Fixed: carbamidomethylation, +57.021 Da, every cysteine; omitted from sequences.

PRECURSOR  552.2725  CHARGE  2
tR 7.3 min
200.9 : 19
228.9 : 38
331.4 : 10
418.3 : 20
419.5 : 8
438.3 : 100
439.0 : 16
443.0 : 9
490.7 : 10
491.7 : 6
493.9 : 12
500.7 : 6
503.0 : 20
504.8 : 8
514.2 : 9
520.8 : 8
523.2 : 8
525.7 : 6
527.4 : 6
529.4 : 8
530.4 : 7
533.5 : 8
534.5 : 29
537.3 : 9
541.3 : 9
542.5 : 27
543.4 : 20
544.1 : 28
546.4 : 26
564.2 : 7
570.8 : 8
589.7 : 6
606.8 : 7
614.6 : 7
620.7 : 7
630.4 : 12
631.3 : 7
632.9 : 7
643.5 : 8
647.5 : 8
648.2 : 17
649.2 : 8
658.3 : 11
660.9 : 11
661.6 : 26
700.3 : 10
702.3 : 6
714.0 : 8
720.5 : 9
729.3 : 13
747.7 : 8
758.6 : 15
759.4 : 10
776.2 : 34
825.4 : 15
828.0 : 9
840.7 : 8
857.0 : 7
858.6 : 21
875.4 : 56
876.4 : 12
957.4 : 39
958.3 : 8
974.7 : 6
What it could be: {"VEVDDRNEK": "99%"}
Mods: none
Formula: C44H74N14O19
Theoretical neutral mass: 1102.5255 Da
Cleavages seen: 6 of 8
Source protein: Threonine--tRNA ligase (thrS, A0A2T5IQX5)
Position in protein: 577-585
Species: Trichococcus patagoniensis
Observed mass: 1102.530 Da
Stretches of unproven order: R6-E8
Matched peaks:
438.3	y7++
875.4	y7
957.4	b8
228.9	b2
776.2	y6
661.6	y5
546.4	y4
503.0	y8++
200.9	a2
876.4	y7 isotope
331.4	y5++
759.4	y6-NH3
443.0	b4
958.3	b8 isotope

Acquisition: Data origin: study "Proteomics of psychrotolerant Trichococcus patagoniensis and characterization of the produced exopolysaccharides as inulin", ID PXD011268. Sample organism: Trichococcus patagoniensis. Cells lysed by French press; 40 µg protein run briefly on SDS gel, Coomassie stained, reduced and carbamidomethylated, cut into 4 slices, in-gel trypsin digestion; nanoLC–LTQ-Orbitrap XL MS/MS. The digestion used trypsin. Precursors were fragmented using CID. MS2 resolution: low (0.5 m/z tolerance).